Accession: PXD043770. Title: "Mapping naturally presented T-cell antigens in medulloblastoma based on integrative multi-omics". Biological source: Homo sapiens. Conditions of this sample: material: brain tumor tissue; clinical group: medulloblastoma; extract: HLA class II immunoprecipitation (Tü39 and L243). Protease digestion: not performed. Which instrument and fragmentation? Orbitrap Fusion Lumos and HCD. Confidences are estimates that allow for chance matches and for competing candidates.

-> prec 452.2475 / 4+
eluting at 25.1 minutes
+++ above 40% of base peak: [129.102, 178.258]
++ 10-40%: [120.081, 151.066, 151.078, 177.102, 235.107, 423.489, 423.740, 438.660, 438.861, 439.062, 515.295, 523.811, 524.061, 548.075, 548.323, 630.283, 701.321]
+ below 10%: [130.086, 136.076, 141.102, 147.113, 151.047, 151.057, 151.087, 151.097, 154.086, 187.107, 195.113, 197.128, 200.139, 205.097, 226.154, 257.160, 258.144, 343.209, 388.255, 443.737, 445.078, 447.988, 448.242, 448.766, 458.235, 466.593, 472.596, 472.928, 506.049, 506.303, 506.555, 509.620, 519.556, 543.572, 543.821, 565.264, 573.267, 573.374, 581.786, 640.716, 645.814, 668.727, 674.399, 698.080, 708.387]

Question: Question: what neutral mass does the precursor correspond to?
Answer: 1804.961 Da; that is (m/z − 1.00728) times 4.

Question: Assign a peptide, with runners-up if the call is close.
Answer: DFKEYHRSVAGKIQK (secure)

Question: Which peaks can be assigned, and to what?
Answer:
* 120.081 = immonium F
* 129.102 = y1-H2O
* 130.086 = y1-NH3
* 136.076 = immonium Y
* 147.113 = y1
* 235.107 = a2
* 257.160 = y2-H2O
* 258.144 = y2-NH3
* 388.255 = y3
* 423.489 = y14 4+
* 423.740 = y14 4+ iso1
* 447.988 = precursor-NH3 4+
* 448.242 = precursor-NH3 4+ iso1
* 472.596 = y12 3+
* 472.928 = y12 3+ iso1
* 515.295 = y13 3+
* 573.267 = b9-NH3 2+
* 573.374 = y5
* 581.786 = b9 2+
* 645.814 = b11 2+
* 708.387 = y12 2+